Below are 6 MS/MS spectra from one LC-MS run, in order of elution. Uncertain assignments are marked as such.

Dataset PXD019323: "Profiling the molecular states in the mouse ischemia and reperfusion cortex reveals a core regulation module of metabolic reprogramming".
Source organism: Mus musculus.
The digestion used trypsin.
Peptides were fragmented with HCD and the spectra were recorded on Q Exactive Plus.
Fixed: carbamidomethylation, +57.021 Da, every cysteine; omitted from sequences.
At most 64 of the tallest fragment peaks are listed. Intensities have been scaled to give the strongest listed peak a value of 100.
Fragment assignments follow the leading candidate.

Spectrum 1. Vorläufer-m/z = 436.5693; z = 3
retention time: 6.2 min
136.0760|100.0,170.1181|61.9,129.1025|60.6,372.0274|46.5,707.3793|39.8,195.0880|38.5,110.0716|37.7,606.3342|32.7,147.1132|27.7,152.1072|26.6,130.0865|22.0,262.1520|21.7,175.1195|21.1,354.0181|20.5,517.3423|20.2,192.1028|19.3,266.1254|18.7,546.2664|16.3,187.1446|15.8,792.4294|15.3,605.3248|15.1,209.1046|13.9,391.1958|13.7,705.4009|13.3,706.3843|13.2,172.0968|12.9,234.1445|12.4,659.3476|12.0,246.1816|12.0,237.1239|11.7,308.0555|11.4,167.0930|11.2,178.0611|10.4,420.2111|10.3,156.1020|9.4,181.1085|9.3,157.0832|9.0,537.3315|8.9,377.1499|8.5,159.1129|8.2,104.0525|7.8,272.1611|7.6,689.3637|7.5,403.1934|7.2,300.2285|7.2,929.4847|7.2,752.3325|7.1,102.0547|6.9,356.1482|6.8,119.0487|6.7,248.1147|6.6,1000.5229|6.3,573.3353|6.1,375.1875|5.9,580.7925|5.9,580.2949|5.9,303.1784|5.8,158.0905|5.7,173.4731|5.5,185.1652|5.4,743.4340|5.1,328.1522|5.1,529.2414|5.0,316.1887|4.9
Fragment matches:
mz,ion
147.1132,y1 +K
246.1816,y2 +V
517.3423,y4 +GK(hib)
705.4009,y6 +GM
792.4294,y7 +S
929.4847,y8 +H
1000.5229,y9 +A
129.1025,y1-H2O
130.0865,y1-NH3
104.0525,M immonium
110.0716,H immonium
Potential peptides:
1) IGHAHSGMGK(hib)VK | 75%

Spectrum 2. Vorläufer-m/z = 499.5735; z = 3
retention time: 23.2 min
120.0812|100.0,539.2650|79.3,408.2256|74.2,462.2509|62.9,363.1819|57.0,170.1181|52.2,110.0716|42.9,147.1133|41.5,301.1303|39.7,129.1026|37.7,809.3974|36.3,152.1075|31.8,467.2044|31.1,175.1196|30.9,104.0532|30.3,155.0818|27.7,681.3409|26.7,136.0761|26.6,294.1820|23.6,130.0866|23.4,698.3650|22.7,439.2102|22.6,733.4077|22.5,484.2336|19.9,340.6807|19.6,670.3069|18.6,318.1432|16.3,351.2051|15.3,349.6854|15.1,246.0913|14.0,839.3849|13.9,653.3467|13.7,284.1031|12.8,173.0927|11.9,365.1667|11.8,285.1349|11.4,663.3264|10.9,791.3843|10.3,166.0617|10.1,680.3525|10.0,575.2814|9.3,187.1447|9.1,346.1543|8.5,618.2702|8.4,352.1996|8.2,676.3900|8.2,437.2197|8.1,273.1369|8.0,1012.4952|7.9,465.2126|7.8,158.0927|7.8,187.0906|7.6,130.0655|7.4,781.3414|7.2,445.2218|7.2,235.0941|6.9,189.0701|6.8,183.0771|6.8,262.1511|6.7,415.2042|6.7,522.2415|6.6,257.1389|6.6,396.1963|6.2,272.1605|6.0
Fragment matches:
mz,ion
147.1133,y1 +K
294.1820,y2 +F
351.2051,y3 +G
408.2256,y4 +G
539.2650,y5 +M
670.3069,y6 +M
1012.4952,y8 +K(hib)Q
575.2814,y9^2 +H
129.1026,y1-H2O
130.0866,y1-NH3
522.2415,y5-NH3
781.3414,y7-NH3
183.0771,b2-H2O
467.2044,b4-H2O
681.3409,b5-H2O
809.3974,b6-H2O
173.0927,a2
189.0701,int. MG
246.0913,int. MGG
257.1389,int. FH-CO
285.1349,int. FH
352.1996,int. HK(hib)
104.0532,M immonium
110.0716,H immonium
120.0812,F immonium
Potential peptides:
1) EAFHK(hib)QMMGGFK | 90%
From protein: Protein kinase C and casein kinase substrate in neurons protein 2 (Pacsin2, Q9WVE8); Species: Mus musculus

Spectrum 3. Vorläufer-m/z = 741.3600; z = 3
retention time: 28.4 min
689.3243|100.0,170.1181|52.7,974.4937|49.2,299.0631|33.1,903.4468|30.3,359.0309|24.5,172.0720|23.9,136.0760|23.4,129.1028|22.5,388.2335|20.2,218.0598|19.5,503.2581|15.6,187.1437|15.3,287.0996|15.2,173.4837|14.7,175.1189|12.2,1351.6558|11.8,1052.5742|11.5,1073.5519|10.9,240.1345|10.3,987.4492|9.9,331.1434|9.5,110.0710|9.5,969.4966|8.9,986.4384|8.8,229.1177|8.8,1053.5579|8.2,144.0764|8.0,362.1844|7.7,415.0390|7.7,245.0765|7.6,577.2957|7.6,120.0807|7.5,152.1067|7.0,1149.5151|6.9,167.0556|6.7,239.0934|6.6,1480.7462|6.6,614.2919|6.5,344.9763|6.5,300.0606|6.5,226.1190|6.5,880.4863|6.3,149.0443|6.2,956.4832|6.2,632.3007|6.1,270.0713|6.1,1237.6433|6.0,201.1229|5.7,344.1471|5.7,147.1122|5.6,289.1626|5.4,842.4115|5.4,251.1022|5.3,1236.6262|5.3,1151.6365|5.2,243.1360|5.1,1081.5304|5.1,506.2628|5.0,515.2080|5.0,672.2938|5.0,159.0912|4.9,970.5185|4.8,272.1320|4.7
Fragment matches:
mz,ion
175.1189,y1 +R
289.1626,y2 +N
388.2335,y3 +V
503.2581,y4 +D
632.3007,y5 +E
689.3243,y6 +G
903.4468,y7 +K(hib)
974.4937,y8 +A
1073.5519,y9 +V
1236.6262,y10 +Y
1351.6558,y11 +D
172.0720,b2 +NG
287.0996,b3 +D
515.2080,b5 +LD
986.4384,b9
1149.5151,b10 +Y
272.1320,y2-NH3
614.2919,y5-H2O
672.2938,y6-NH3
956.4832,y8-H2O
270.0713,b3-NH3
144.0764,a2
201.1229,int. DL-CO
229.1177,int. DL
245.0765,int. DE
344.1471,int. DLD
506.2628,int. VKDY
136.0760,Y immonium
987.4492,b9 13C
Potential peptides:
1) NGDLDEVKDYVAK(hib)GEDVNR | 90%
From protein: Myotrophin (Mtpn, P62774); Species: Mus musculus

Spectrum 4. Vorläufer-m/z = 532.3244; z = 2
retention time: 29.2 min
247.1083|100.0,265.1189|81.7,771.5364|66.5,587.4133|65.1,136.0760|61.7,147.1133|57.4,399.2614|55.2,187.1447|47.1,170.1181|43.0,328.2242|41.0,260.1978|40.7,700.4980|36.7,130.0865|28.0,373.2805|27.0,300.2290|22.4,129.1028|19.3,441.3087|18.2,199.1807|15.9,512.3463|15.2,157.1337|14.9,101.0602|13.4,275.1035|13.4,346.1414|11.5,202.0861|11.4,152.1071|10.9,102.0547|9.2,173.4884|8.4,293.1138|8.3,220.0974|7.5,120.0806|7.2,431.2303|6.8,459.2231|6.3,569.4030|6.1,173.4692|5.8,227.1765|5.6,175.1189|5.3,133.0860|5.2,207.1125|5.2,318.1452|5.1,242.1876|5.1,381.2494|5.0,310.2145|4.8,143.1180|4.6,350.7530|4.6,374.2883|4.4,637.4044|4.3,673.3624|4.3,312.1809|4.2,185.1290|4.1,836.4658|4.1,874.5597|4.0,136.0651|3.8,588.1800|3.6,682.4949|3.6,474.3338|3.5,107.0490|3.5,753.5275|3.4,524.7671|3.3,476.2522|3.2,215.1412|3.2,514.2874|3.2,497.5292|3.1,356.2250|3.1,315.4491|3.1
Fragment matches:
mz,ion
147.1133,y1 +K
260.1978,y2 +I
373.2805,y3 +I
587.4133,y4 +K(hib)
700.4980,y5 +L
350.7530,y5^2
771.5364,y6 +A
293.1138,b2 +EY
129.1028,y1-H2O
130.0865,y1-NH3
242.1876,y2-H2O
569.4030,y4-H2O
275.1035,b2-H2O
346.1414,b3-H2O
459.2231,b4-H2O
673.3624,b5-H2O
102.0547,a1
265.1189,a2
157.1337,int. AL-CO
185.1290,int. AL
199.1807,int. II-CO
227.1765,int. II
300.2290,int. LK(hib)-CO
328.2242,int. LK(hib)
399.2614,int. ALK(hib)
441.3087,int. LK(hib)I
512.3463,int. ALK(hib)I
136.0760,Y immonium
Potential peptides:
1) EYALK(hib)IIK | 90%
From protein: Serine/threonine-protein kinase DCLK1 (Dclk1, Q9JLM8); Species: Mus musculus

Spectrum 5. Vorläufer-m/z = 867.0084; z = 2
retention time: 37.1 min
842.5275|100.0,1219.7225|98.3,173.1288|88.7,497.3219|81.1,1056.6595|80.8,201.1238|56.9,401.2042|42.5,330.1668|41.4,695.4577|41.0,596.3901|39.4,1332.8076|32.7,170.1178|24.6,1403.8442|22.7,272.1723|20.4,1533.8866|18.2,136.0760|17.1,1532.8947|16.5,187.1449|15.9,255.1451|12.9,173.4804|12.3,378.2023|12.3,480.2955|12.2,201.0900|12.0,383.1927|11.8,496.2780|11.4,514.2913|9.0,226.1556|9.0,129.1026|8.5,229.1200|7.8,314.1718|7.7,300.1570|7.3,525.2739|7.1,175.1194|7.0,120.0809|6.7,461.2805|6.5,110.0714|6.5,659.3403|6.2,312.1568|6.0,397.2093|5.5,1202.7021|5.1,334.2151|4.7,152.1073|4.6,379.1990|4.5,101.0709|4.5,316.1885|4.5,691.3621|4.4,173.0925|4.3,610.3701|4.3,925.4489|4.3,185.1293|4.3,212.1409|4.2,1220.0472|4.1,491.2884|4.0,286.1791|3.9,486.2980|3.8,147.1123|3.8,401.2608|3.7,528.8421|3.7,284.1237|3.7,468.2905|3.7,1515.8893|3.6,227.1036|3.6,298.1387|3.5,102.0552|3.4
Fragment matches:
mz,ion
175.1194,y1 +R
272.1723,y2 +P
497.3219,y4 +PK
596.3901,y5 +V
695.4577,y6 +V
842.5275,y7 +F
1056.6595,y8 +K(hib)
1219.7225,y9 +Y
610.3701,y9^2
1332.8076,y10 +L
1403.8442,y11 +A
1532.8947,y12 +E
201.1238,b2 +TV
330.1668,b3 +E
401.2042,b4 +A
514.2913,b5 +L
255.1451,y2-NH3
480.2955,y4-NH3
1202.7021,y9-NH3
312.1568,b3-H2O
383.1927,b4-H2O
496.2780,b5-H2O
659.3403,b6-H2O
173.1288,a2
185.1293,int. AL
226.1556,int. PK
229.1200,int. VE
300.1570,int. VEA
314.1718,int. EAL
378.2023,int. YK(hib)
461.2805,int. K(hib)FV
491.2884,int. LYK(hib)
525.2739,int. YK(hib)F
102.0552,E immonium
120.0809,F immonium
136.0760,Y immonium
1533.8866,y12 13C
Potential peptides:
1) TVEALYK(hib)FVVPKPR | 90%
From protein: Solute carrier family 25 member 3 (Slc25a3, Q8VEM8); Species: Mus musculus

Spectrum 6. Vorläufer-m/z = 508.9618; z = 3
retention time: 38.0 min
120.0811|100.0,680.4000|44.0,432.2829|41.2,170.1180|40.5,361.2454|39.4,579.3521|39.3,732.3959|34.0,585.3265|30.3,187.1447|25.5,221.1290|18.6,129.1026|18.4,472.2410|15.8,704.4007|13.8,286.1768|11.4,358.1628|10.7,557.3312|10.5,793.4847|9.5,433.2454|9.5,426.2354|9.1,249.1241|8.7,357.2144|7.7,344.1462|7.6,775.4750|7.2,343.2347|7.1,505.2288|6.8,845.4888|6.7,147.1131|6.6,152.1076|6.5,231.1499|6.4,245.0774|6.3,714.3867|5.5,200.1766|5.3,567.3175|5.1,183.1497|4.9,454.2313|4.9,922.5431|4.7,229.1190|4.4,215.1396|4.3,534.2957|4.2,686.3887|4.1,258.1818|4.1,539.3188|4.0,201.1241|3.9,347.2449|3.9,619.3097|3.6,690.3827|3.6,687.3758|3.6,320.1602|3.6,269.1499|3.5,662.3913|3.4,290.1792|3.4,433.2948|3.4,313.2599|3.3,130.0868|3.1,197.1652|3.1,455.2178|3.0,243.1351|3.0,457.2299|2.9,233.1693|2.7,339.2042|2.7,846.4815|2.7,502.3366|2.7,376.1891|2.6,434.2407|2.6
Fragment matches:
mz,ion
147.1131,y1 +K
361.2454,y2 +K(hib)
432.2829,y3 +A
579.3521,y4 +F
290.1792,y4^2
680.4000,y5 +T
793.4847,y6 +L
357.2144,b3 +KVE
472.2410,b4 +D
585.3265,b5 +L
732.3959,b6 +F
129.1026,y1-H2O
130.0868,y1-NH3
343.2347,y2-H2O
662.3913,y5-H2O
775.4750,y6-H2O
922.5431,y7-H2O
690.3827,y11-NH3^2
339.2042,b3-H2O
454.2313,b4-H2O
455.2178,b4-NH3
567.3175,b5-H2O
714.3867,b6-H2O
200.1766,a2
557.3312,a5
704.4007,a6
187.1447,int. LT-CO
201.1241,int. VE-CO
215.1396,int. LT
221.1290,int. TF-CO
229.1190,int. VE
245.0774,int. ED
249.1241,int. TF
258.1818,int. AK(hib)-CO
286.1768,int. AK(hib)
320.1602,int. TFA
344.1462,int. VED
358.1628,int. EDL
376.1891,int. DLF
433.2454,int. FAK(hib)
457.2299,int. VEDL
505.2288,int. EDLF
534.2957,int. TFAK(hib)
120.0811,F immonium
Potential peptides:
1) KVEDLFLTFAK(hib)K | 90%
From protein: Spectrin alpha chain, non-erythrocytic 1 (Sptan1, P16546); Species: Mus musculus